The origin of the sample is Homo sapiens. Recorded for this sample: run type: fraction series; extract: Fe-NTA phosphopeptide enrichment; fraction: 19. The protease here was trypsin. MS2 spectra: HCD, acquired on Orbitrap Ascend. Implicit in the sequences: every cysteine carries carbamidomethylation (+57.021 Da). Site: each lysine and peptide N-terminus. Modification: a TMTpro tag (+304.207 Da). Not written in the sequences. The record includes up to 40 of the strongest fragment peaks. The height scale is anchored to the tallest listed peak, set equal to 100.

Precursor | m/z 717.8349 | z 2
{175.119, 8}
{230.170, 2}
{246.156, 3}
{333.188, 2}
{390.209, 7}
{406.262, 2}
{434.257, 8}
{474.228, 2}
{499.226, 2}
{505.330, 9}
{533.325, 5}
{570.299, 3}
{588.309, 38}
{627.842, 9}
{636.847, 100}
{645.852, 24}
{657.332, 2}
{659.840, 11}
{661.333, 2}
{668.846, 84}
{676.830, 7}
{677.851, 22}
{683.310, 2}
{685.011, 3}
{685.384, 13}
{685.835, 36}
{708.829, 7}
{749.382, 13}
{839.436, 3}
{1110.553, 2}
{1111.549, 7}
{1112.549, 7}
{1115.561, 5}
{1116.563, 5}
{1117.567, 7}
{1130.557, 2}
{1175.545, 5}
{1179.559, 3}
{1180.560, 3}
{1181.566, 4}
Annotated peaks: {"175.119": "y1 +R", "246.156": "y2 +A", "333.188": "y3 +S", "390.209": "y4 +G", "588.309": "y6 +PT", "434.257": "b1 +E", "533.325": "b2 +V", "474.228": "y5-NH3", "570.299": "y6-H2O", "657.332": "y7-H3PO4", "749.382": "b4-H3PO4", "406.262": "a1", "505.330": "a2", "668.846": "prec-H3PO4^2+", "685.835": "prec-CH4SO^2+", "708.829": "prec-H2O^2+"}
Peptide: EVM(+15.99)S(+79.97)PTGSAR
Assignment confidence: 0.99
Bond coverage: 7 of 9
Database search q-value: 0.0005
Protein match: RNA-binding protein Musashi homolog 1 (MSI1, O43347)
Position in protein: 188-197